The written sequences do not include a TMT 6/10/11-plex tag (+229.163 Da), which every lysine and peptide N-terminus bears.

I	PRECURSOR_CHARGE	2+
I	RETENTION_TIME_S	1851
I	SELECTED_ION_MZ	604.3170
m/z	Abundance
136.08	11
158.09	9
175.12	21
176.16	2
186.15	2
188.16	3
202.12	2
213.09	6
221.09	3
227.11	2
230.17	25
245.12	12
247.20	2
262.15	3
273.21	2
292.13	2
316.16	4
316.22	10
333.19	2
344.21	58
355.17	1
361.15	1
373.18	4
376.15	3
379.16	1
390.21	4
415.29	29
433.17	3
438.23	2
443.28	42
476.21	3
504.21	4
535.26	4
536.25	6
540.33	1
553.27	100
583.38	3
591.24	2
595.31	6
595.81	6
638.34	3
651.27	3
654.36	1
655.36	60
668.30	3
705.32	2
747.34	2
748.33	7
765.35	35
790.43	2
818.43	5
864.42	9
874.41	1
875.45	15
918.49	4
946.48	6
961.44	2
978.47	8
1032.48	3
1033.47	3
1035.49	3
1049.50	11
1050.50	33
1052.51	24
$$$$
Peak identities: y1 = 175.12, y2 = 262.15, y3 = 333.19, y4 = 390.21, y5 = 553.27, y6 = 668.30, y7 = 765.35, y8 = 864.42, b1 = 344.21, b2 = 443.28, b3 = 540.33, b4 = 655.36, b5 = 818.43, b6 = 875.45, b7 = 946.48, y1-17 = 158.09, y2-17 = 245.12, y3-17 = 316.16, y4-17 = 373.18, y5-18 = 535.26, y5-17 = 536.25, y6-17 = 651.27, y7-18 = 747.34, y7-17 = 748.33, b4-17 = 638.34, a1 = 316.22, a2 = 415.29, a5 = 790.43, a7 = 918.49, prec-18(2+) = 595.31, prec-17(2+) = 595.81, internal-PD = 213.09, internal-YG = 221.09, internal-YGA = 292.13, internal-PDY = 376.15, internal-YGAS = 379.16, internal-PDYG = 433.17, internal-PDYGA = 504.21, internal-PDYGAS = 591.24, immonium Y = 136.08, intact tag = 230.17
Proposed peptide: NVPDYGASR
Match probability: 0.99
Mods: only the fixed ones
Chemical formula: C49[13C]4H83N14[15N]O17
Calculated mass: 1206.6196 Da
Explained intensity: 82%
Bond coverage: 8 of 8
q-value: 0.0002
Species: Drosophila melanogaster
Observed mass: 1206.619 Da
Residues whose order the peaks leave open: none

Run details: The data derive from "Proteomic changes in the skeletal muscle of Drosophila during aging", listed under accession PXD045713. Origin (species): Drosophila melanogaster. The sample: run type: fraction series; strain: w1118; material: thorax (skeletal muscle), male; mixed conditions: age 1 week and 8 weeks; fraction: 9. Digestion was done with trypsin. Note that the data were acquired on Orbitrap Fusion with HCD fragmentation.